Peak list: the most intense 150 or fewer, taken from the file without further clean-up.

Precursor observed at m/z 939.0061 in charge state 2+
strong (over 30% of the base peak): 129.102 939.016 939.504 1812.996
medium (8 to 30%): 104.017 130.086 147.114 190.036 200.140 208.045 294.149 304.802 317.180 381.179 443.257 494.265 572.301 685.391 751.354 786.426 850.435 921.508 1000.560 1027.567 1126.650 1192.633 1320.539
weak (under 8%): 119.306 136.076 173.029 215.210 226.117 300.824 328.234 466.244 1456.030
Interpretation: AKKDELQTIVQELSM(+15.99)K (0.99)
Calculated monoisotopic mass: 1875.9976 Da
Mass error: +0.0 ppm
Matched intensity: 52%
Cleavages seen: 11 of 15
What each peak is: y(1) at 147.114 | y(2) at 294.149 | y(3) at 381.179 | y(4) at 494.265 | y(6) at 751.354 | y(7) at 850.435 | y(10) at 1192.633 | b(2) at 200.140 | b(3) at 328.234 | b(4) at 443.257 | b(5) at 572.301 | b(6) at 685.391 | b(9) at 1027.567 | b(10) at 1126.650 | y(1)-H2O at 129.102 | y(1)-NH3 at 130.086 | y(3)-CH4SO at 317.180

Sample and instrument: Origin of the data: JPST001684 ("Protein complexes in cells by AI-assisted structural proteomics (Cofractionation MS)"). The biological source of the sample is Bacillus subtilis subsp. subtilis str. 168. Conditions of this sample: strain: 168. Digestion enzyme: trypsin. Note that the instrument was Q Exactive.